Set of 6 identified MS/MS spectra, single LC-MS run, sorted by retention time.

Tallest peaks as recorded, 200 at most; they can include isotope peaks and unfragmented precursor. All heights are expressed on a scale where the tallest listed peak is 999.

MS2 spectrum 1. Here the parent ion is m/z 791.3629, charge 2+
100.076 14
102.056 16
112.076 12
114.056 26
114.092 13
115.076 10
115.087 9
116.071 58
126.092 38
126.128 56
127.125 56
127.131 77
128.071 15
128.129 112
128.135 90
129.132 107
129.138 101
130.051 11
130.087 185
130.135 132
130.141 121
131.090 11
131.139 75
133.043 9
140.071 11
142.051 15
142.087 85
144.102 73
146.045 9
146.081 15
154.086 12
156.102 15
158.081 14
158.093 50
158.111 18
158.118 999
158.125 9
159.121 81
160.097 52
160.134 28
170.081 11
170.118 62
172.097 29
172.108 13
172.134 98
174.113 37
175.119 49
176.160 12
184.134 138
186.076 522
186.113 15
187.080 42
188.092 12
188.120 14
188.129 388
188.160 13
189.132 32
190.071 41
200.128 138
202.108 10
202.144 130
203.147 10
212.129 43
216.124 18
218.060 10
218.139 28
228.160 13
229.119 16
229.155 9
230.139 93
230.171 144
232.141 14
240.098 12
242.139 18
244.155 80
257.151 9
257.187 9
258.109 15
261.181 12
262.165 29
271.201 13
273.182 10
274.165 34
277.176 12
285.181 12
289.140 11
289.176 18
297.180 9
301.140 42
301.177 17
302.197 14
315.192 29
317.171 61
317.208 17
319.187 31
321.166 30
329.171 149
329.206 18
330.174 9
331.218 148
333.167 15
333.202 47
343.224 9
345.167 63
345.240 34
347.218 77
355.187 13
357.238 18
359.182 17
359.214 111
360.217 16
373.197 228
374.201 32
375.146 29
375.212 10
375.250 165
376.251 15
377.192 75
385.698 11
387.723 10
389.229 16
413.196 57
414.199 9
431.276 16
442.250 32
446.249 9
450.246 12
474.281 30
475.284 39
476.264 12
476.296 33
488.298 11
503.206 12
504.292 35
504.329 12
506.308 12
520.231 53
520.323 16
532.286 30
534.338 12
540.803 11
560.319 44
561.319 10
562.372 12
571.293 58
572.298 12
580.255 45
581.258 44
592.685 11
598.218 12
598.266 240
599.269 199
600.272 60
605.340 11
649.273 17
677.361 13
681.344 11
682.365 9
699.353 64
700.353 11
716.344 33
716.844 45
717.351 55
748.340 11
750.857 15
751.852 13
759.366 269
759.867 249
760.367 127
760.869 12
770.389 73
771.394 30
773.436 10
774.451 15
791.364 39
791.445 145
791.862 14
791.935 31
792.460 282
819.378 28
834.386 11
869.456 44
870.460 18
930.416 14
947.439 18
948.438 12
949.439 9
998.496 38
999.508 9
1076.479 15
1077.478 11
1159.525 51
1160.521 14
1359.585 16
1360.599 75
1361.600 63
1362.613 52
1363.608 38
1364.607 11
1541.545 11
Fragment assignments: imm. E = 102.056; reporter ion = 126.128; reporter ion = 127.125; reporter ion = 127.131; reporter ion = 128.129; reporter ion = 128.135; reporter ion = 129.132; reporter ion = 129.138; reporter ion = 130.135; reporter ion = 130.141; reporter ion = 131.139; imm. C(cam) = 133.043; y1-NH3 = 158.093; y1 = 175.119; whole tag = 230.171; y2 = 232.141; a1 = 331.218; b1 = 359.214; b1 iso1 = 360.217; y3-NH3 = 375.146; b2-CH4SO = 442.250; y4-NH3 = 503.206; y4 = 520.231; b3-CH4SO = 571.293; b3-CH4SO iso1 = 572.298; y5 = 649.273; b4-CH4SO = 699.353; b4-CH4SO iso1 = 700.353; y6 = 748.340; precursor-CH4SO²⁺ = 759.366; precursor-CH4SO²⁺ iso1 = 759.867; precursor-CH4SO²⁺ iso2 = 760.367; precursor-CH4SO²⁺ iso3 = 760.869; b5-CH4SO = 770.389; b5-CH4SO iso1 = 771.394; precursor²⁺ = 791.364; precursor²⁺ iso1 = 791.862; y7 = 819.378; b5 = 834.386; b6-CH4SO = 869.456; b6-CH4SO iso1 = 870.460; y8-NH3 = 930.416; y8 = 947.439; y8 iso1 = 948.438; y8 iso2 = 949.439; b7-CH4SO = 998.496; y9 = 1076.479; y9 iso1 = 1077.478; y10-CH4SO = 1159.525; y10-CH4SO iso1 = 1160.521
Peptide matches:
* (tmt)-EM(ox)EQAVEQC(cam)GR [90%]
Formula: C59[13C]4H105N18[15N]O24S2 | Explained intensity: 28% | Precursor neutral mass: 1580.711 Da

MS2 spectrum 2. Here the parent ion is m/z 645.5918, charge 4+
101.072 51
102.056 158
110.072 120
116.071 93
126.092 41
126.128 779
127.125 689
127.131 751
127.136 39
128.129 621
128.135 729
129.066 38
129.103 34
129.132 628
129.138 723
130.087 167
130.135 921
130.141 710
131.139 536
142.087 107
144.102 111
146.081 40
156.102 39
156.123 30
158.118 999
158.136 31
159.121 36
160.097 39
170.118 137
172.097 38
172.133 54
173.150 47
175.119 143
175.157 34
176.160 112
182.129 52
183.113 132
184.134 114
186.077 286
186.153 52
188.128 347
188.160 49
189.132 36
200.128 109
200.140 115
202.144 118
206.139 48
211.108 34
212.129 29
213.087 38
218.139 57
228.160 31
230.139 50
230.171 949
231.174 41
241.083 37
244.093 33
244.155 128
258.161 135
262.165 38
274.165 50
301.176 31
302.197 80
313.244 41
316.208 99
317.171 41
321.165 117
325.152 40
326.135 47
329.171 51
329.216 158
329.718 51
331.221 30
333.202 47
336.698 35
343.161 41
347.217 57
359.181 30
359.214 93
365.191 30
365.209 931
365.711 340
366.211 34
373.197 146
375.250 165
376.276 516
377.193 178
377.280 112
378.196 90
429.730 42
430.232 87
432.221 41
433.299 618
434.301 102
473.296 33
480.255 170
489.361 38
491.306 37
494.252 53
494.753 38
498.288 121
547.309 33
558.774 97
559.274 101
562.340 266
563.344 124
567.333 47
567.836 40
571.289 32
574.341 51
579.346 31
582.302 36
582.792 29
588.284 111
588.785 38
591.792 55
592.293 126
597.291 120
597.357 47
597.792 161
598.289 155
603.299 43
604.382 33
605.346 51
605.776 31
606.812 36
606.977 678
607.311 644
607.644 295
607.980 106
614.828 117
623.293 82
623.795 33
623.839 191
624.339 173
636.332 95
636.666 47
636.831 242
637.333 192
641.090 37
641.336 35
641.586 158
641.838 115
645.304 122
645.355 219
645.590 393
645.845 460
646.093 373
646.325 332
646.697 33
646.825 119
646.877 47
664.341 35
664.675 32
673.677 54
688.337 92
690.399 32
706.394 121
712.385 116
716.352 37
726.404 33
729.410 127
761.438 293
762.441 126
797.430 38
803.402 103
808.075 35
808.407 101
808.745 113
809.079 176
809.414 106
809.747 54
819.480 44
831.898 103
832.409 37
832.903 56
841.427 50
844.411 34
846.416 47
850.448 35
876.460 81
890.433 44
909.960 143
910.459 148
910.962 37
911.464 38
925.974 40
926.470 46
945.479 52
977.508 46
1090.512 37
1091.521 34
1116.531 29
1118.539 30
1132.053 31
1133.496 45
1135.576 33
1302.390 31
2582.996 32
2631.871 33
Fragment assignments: imm. Q = 101.072; imm. E = 102.056; reporter ion = 126.128; reporter ion = 127.125; reporter ion = 127.131; reporter ion = 127.136; reporter ion = 128.129; reporter ion = 128.135; reporter ion = 129.132; reporter ion = 129.138; reporter ion = 130.135; reporter ion = 130.141; reporter ion = 131.139; whole tag = 230.171; whole tag iso1 = 231.174; b2²⁺ = 258.161; a1 = 331.221; y4-H2O²⁺ = 336.698; b1 = 359.214; b4²⁺ = 365.209; b4²⁺ iso1 = 365.711; b4²⁺ iso2 = 366.211; y1 = 376.276; y1 iso1 = 377.280; b5²⁺ = 429.730; y2 = 433.299; y2 iso1 = 434.301; y7-H2O²⁺ = 480.255; b6²⁺ = 494.252; b6²⁺ iso1 = 494.753; b2-NH3 = 498.288; b7²⁺ = 558.774; b7²⁺ iso1 = 559.274; y3 = 562.340; y3 iso1 = 563.344; internal K(tmt)TD = 574.341; b3-NH3 = 597.357; b11³⁺ = 606.977; b11³⁺ iso1 = 607.311; b11³⁺ iso2 = 607.644; b11³⁺ iso3 = 607.980; b8²⁺ = 623.293; b8²⁺ iso1 = 623.795; precursor-H2O⁴⁺ = 641.090; precursor-NH3⁴⁺ = 641.336; precursor⁴⁺ = 645.590; precursor⁴⁺ iso1 = 645.845; precursor⁴⁺ iso2 = 646.093; y4 = 690.399; b4-NH3 = 712.385; b14³⁺ = 716.352; b4 = 729.410; y5 = 761.438; y5 iso1 = 762.441; b5-NH3 = 841.427; y6 = 876.460; b11²⁺ = 909.960; b11²⁺ iso1 = 910.459; b11²⁺ iso2 = 910.962; b11²⁺ iso3 = 911.464; y12²⁺ = 925.974; y12²⁺ iso1 = 926.470; b12²⁺ = 945.479; y7 = 977.508; b7 = 1116.531
Peptide matches:
* (tmt)-ERVDEEEEK(tmt)TDAQEGK(tmt) [99%]
Formula: C99[13C]12H182N25[15N]3O41 | Explained intensity: 60% | Precursor neutral mass: 2578.338 Da

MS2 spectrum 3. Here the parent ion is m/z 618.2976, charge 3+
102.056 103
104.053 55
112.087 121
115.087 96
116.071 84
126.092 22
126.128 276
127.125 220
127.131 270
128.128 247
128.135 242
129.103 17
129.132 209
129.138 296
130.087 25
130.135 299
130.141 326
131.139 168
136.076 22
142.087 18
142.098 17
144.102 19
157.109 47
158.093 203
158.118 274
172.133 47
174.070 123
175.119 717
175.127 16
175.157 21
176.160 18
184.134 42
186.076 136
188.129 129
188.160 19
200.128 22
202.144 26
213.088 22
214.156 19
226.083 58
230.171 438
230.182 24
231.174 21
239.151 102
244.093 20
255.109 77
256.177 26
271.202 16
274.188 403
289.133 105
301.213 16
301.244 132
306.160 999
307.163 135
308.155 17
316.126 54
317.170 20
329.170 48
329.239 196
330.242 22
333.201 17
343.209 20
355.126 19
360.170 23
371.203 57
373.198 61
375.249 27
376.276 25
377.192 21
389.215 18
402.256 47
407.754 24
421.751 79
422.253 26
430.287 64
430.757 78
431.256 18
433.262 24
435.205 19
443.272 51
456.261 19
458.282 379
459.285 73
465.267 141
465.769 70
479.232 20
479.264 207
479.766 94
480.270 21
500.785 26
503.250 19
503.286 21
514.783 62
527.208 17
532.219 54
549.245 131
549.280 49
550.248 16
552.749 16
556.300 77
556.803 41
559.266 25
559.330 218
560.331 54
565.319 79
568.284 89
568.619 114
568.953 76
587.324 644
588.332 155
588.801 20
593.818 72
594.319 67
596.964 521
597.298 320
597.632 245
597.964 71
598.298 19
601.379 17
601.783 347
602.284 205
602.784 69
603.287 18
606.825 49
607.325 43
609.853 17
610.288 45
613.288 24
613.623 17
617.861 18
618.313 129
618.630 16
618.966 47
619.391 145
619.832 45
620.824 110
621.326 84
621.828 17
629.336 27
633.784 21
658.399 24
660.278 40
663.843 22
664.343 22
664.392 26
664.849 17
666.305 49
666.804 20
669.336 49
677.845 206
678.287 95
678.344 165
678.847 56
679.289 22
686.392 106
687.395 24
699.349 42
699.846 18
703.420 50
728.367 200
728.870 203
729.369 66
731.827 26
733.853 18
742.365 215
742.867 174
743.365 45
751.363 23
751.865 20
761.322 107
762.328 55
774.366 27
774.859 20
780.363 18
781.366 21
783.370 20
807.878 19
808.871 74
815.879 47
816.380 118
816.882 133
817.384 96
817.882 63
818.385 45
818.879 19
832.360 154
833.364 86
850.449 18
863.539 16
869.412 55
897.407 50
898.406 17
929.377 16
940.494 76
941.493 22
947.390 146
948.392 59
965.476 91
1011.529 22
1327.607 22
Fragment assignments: imm. E = 102.056; imm. M = 104.053; imm. R-NH3 = 112.087; reporter ion = 126.128; reporter ion = 127.125; reporter ion = 127.131; reporter ion = 128.128; reporter ion = 128.135; reporter ion = 129.132; reporter ion = 129.138; reporter ion = 130.135; reporter ion = 130.141; reporter ion = 131.139; y1-H2O = 157.109; y1-NH3 = 158.093; y1 = 175.119; internal EN-H2O = 226.083; whole tag = 230.171; whole tag iso1 = 231.174; internal EN = 244.093; internal VR = 256.177; y2-NH3 = 289.133; a1 = 301.244; y2 = 306.160; y2 iso1 = 307.163; b1 = 329.239; b1 iso1 = 330.242; internal VRD = 371.203; b5²⁺ = 421.751; b5²⁺ iso1 = 422.253; a2 = 430.287; y3 = 435.205; b2 = 458.282; b2 iso1 = 459.285; b6²⁺ = 479.264; b6²⁺ iso1 = 479.766; b6²⁺ iso2 = 480.270; b7²⁺ = 514.783; y4-NH3 = 532.219; y4 = 549.245; y4 iso1 = 550.248; a3 = 559.330; a3 iso1 = 560.331; b3 = 587.324; b3 iso1 = 588.332; precursor-CH4SO³⁺ = 596.964; precursor-CH4SO³⁺ iso1 = 597.298; precursor-CH4SO³⁺ iso2 = 597.632; precursor-CH4SO³⁺ iso3 = 597.964; y10-CH4SO²⁺ = 601.783; y10-CH4SO²⁺ iso1 = 602.284; y10-CH4SO²⁺ iso2 = 602.784; y10-CH4SO²⁺ iso3 = 603.287; y10²⁺ = 633.784; a4 = 658.399; y5-H2O = 660.278; y5 = 678.287; y5 iso1 = 679.289; b4 = 686.392; b4 iso1 = 687.395; y6-CH4SO = 761.322; y6-CH4SO iso1 = 762.328; b11²⁺ = 774.366; y7-CH4SO = 832.360; y7-CH4SO iso1 = 833.364; b6-NH3 = 940.494; b6-NH3 iso1 = 941.493; y8-CH4SO = 947.390; y8-CH4SO iso1 = 948.392; b7-NH3 = 1011.529
Peptide matches:
* (tmt)-VEEVRDAM(ox)ENEMR [99%]
Formula: C71[13C]4H126N21[15N]O28S2 | Explained intensity: 61% | Precursor neutral mass: 1851.871 Da

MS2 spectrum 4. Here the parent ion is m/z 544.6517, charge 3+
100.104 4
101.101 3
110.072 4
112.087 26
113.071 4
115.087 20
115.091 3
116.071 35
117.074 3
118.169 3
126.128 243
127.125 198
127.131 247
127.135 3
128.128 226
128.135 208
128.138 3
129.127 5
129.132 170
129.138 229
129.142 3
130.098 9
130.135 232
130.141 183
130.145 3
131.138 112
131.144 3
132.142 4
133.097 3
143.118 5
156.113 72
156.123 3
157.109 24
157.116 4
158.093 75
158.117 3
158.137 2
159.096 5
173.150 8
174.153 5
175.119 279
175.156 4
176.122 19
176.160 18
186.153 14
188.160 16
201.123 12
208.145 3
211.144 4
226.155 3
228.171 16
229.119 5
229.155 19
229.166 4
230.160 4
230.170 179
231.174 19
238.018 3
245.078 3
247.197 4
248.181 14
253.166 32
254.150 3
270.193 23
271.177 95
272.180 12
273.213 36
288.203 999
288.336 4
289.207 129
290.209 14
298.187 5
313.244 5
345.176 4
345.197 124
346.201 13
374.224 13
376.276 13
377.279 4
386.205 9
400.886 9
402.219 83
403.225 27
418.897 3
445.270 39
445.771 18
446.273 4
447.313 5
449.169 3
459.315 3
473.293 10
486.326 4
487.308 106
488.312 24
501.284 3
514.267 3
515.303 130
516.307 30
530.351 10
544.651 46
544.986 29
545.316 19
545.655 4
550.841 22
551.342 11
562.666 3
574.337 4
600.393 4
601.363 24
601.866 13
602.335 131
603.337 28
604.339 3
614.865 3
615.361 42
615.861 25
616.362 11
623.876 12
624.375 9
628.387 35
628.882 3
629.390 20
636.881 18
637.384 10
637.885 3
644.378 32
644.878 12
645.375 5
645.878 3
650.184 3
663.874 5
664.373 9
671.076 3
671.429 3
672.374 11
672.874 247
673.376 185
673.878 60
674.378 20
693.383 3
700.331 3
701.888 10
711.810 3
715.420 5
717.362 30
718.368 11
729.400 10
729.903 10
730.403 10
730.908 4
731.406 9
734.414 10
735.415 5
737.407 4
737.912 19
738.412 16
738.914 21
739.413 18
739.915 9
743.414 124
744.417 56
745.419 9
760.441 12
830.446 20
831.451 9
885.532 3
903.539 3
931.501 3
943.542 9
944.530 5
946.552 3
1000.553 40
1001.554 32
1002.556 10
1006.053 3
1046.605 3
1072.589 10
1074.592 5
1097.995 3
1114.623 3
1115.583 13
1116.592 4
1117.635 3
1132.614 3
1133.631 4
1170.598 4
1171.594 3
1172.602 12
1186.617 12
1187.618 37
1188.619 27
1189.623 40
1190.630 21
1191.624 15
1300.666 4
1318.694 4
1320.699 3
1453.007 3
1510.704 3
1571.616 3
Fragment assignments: imm. R-NH3 = 112.087; reporter ion = 126.128; reporter ion = 127.125; reporter ion = 127.131; reporter ion = 127.135; reporter ion = 128.128; reporter ion = 128.135; reporter ion = 128.138; reporter ion = 129.127; reporter ion = 129.132; reporter ion = 129.138; reporter ion = 129.142; reporter ion = 130.135; reporter ion = 130.141; reporter ion = 130.145; reporter ion = 131.138; reporter ion = 131.144; reporter ion iso1 = 132.142; y1-H2O = 157.109; y1-NH3 = 158.093; y1-NH3 iso1 = 159.096; y1 = 175.119; y1 iso1 = 176.122; internal ID-CO = 201.123; internal ID = 229.119; whole tag = 230.170; whole tag iso1 = 231.174; internal ED = 245.078; y2-H2O = 270.193; y2-NH3 = 271.177; y2-NH3 iso1 = 272.180; y2 = 288.203; y2 iso1 = 289.207; y2 iso2 = 290.209; b1 = 345.197; b1 iso1 = 346.201; a2 = 374.224; y3-NH3 = 386.205; b2 = 402.219; b2 iso1 = 403.225; y5²⁺ = 445.270; y5²⁺ iso1 = 445.771; y5²⁺ iso2 = 446.273; internal DK(tmt) = 473.293; a3 = 487.308; a3 iso1 = 488.312; y4-H2O = 514.267; b3 = 515.303; b3 iso1 = 516.307; precursor³⁺ = 544.651; precursor³⁺ iso1 = 544.986; precursor³⁺ iso2 = 545.316; precursor³⁺ iso3 = 545.655; b6²⁺ = 550.841; b6²⁺ iso1 = 551.342; a4 = 600.393; internal DK(tmt)E = 602.335; internal DK(tmt)E iso1 = 603.337; internal DK(tmt)E iso2 = 604.339; b7²⁺ = 615.361; b7²⁺ iso1 = 615.861; b7²⁺ iso2 = 616.362; b4 = 628.387; b4 iso1 = 629.390; y9²⁺ = 644.378; y9²⁺ iso1 = 644.878; y9²⁺ iso2 = 645.375; y9²⁺ iso3 = 645.878; b8-H2O²⁺ = 663.874; b8²⁺ = 672.874; b8²⁺ iso1 = 673.376; b8²⁺ iso2 = 673.878; b8²⁺ iso3 = 674.378; a5 = 715.420; internal DK(tmt)ED = 717.362; internal DK(tmt)ED iso1 = 718.368; b5 = 743.414; b5 iso1 = 744.417; b5 iso2 = 745.419; y7 = 1117.635
Peptide matches:
* (tmt)-DGIIDK(tmt)EDLR [99%]
Formula: C65[13C]8H124N16[15N]2O23 | Explained intensity: 84% | Precursor neutral mass: 1630.933 Da

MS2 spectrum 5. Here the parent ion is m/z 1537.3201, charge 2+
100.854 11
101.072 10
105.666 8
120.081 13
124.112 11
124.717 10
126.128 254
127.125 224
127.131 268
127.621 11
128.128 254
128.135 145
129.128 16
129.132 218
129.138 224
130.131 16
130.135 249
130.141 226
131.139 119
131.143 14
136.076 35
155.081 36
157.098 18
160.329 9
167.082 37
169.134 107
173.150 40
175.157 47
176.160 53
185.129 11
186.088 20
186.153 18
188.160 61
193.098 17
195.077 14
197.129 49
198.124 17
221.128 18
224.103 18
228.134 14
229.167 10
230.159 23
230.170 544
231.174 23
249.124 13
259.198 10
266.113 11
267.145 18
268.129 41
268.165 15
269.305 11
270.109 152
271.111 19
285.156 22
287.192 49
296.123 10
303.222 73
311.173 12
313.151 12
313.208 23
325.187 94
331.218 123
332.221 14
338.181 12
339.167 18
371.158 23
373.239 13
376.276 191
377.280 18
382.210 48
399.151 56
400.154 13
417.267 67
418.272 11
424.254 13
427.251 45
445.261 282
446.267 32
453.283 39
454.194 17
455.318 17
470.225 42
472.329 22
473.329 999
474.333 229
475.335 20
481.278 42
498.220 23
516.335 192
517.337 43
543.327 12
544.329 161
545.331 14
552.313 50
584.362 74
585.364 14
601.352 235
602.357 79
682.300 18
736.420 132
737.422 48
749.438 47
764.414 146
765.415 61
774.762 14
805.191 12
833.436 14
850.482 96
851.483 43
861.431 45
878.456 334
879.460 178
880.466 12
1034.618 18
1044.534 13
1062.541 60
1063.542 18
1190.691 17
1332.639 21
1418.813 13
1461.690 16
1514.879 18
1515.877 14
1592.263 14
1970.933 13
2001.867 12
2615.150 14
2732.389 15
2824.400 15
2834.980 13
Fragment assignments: imm. Q = 101.072; imm. F = 120.081; reporter ion = 126.128; reporter ion = 127.125; reporter ion = 127.131; reporter ion = 128.128; reporter ion = 128.135; reporter ion = 129.128; reporter ion = 129.132; reporter ion = 129.138; reporter ion = 130.131; reporter ion = 130.135; reporter ion = 130.141; reporter ion = 131.139; reporter ion = 131.143; imm. Y = 136.076; internal PG = 155.081; internal VG = 157.098; internal VP-CO = 169.134; internal AI = 185.129; internal QG = 186.088; internal VP = 197.129; internal TF-CO = 221.128; internal VQ = 228.134; whole tag = 230.170; whole tag iso1 = 231.174; internal TF = 249.124; internal PGD = 270.109; internal PGD iso1 = 271.111; internal VQG = 285.156; a1 = 303.222; internal PVQ = 325.187; b1 = 331.218; b1 iso1 = 332.221; internal PSPG = 339.167; y1 = 376.276; y1 iso1 = 377.280; internal PVQG = 382.210; internal PGDE = 399.151; internal PGDE iso1 = 400.154; a2 = 417.267; a2 iso1 = 418.272; internal VPVQ = 424.254; b2-H2O = 427.251; b2 = 445.261; b2 iso1 = 446.267; internal PSPGD = 454.194; y2-H2O = 455.318; y2 = 473.329; y2 iso1 = 474.333; y2 iso2 = 475.335; internal PVQGV = 481.278; internal PGDEV = 498.220; a3 = 516.335; a3 iso1 = 517.337; b3 = 544.329; b3 iso1 = 545.331; internal PVQGVA = 552.313; y3-H2O = 584.362; y3-H2O iso1 = 585.364; b4 = 601.352; b4 iso1 = 602.357; a5 = 736.420; a5 iso1 = 737.422; y4 = 749.438; b5 = 764.414; b5 iso1 = 765.415; y5 = 850.482; y5 iso1 = 851.483; b6-NH3 = 861.431; b6 = 878.456; b6 iso1 = 879.460; b6 iso2 = 880.466; y7 = 1034.618; b8-H2O = 1044.534; b8 = 1062.541; b8 iso1 = 1063.542; y9 = 1190.691; y12 = 1514.879; y12 iso1 = 1515.877
Peptide matches:
* (tmt)-TNVGYNPSPGDEVPVQGVAITFEPK(tmt) [99%]
Formula: C133[13C]8H219N31[15N]2O43 | Explained intensity: 89% | Precursor neutral mass: 3072.626 Da

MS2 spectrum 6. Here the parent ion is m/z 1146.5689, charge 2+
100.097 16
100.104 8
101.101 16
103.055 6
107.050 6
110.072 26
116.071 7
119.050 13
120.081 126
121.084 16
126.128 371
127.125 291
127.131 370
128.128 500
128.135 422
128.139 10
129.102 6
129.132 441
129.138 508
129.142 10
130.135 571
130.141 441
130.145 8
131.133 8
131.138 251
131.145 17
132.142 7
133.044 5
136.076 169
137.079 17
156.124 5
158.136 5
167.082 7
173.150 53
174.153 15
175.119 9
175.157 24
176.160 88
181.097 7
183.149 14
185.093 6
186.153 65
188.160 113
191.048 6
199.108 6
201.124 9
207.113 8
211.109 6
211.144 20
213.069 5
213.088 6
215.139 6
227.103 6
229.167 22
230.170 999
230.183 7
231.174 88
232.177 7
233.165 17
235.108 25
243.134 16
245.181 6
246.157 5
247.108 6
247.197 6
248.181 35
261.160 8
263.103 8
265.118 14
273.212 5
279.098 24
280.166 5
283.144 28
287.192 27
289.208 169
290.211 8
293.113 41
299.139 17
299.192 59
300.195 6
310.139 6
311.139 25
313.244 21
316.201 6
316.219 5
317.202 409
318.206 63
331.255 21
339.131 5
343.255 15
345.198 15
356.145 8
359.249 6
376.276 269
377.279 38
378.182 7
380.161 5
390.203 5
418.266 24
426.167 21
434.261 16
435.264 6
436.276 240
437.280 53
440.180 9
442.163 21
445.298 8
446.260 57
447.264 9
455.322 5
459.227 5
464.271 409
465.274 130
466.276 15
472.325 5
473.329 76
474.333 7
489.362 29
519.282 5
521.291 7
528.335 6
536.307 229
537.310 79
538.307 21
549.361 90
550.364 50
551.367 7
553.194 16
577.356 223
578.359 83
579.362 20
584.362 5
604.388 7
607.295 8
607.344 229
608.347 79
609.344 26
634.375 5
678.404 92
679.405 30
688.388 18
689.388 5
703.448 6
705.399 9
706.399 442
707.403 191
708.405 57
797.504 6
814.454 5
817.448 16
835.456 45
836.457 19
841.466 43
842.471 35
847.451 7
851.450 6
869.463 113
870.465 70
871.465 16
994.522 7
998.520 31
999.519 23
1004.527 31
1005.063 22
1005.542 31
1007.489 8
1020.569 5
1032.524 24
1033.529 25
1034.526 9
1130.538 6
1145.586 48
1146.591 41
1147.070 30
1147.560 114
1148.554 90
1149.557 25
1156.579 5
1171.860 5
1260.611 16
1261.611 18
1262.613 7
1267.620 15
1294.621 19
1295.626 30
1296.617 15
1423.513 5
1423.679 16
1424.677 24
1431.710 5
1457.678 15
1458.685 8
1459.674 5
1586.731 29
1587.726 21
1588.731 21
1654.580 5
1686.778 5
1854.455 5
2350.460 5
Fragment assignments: imm. F = 120.081; imm. F iso1 = 121.084; reporter ion = 126.128; reporter ion = 127.125; reporter ion = 127.131; reporter ion = 128.128; reporter ion = 128.135; reporter ion = 128.139; reporter ion = 129.132; reporter ion = 129.138; reporter ion = 129.142; reporter ion = 130.135; reporter ion = 130.141; reporter ion = 130.145; reporter ion = 131.133; reporter ion = 131.138; reporter ion = 131.145; reporter ion iso1 = 132.142; imm. C(cam) = 133.044; imm. Y = 136.076; imm. Y iso1 = 137.079; internal LE-CO = 215.139; whole tag = 230.170; whole tag iso1 = 231.174; whole tag iso2 = 232.177; internal FL-CO = 233.165; internal DF-CO = 235.108; internal LE = 243.134; internal FL = 261.160; internal DF = 263.103; internal EY-CO = 265.118; internal YD = 279.098; internal FY-CO = 283.144; a1 = 289.208; a1 iso1 = 290.211; internal EY = 293.113; internal FY = 311.139; b1 = 317.202; b1 iso1 = 318.206; y1-NH3 = 359.249; y1 = 376.276; y1 iso1 = 377.279; internal FLE = 390.203; internal YDF = 426.167; a2 = 436.276; a2 iso1 = 437.280; internal FYE = 440.180; internal YYD = 442.163; b2-H2O = 446.260; b2-H2O iso1 = 447.264; b2 = 464.271; b2 iso1 = 465.274; b2 iso2 = 466.276; y2-NH3 = 519.282; y2 = 536.307; y2 iso1 = 537.310; a3 = 549.361; a3 iso1 = 550.364; a3 iso2 = 551.367; b3 = 577.356; b3 iso1 = 578.359; b3 iso2 = 579.362; y3 = 607.344; y3 iso1 = 608.347; a4 = 678.404; a4 iso1 = 679.405; b4-H2O = 688.388; b4-H2O iso1 = 689.388; b4 = 706.399; b4 iso1 = 707.403; b4 iso2 = 708.405; y5-H2O = 817.448; y5 = 835.456; y5 iso1 = 836.457; a5 = 841.466; a5 iso1 = 842.471; b5-H2O = 851.450; b5 = 869.463; b5 iso1 = 870.465; b5 iso2 = 871.465; y6 = 998.520; y6 iso1 = 999.519; a6 = 1004.527; b6 = 1032.524; b6 iso1 = 1033.529; b6 iso2 = 1034.526; y8 = 1260.611; y8 iso1 = 1261.611; y8 iso2 = 1262.613; b8 = 1294.621; b8 iso1 = 1295.626; y9 = 1423.679; y9 iso1 = 1424.677; b9 = 1457.678; b9 iso1 = 1458.685; b10 = 1586.731; b10 iso1 = 1587.726; b10 iso2 = 1588.731
Peptide matches:
* (tmt)-SFLEYYDFYEVAC(cam)K(tmt) [99%]
Formula: C103[13C]8H156N18[15N]2O30S | Explained intensity: 86% | Precursor neutral mass: 2291.123 Da

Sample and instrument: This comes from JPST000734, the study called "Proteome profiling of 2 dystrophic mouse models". Sample source (organism): Mus musculus. Conditions of this sample: strain: C57BL/6 background; material: tibialis anterior muscle; health: mixed: healthy and Duchenne muscular dystrophy models; time: 80 weeks of age; multiplexed genotypes: wild type, mdx, mdx52 (3 mice each); fraction: IEF fraction 29. The digestion used trypsin. Fragment spectra were generated by HCD and measured on Q Exactive.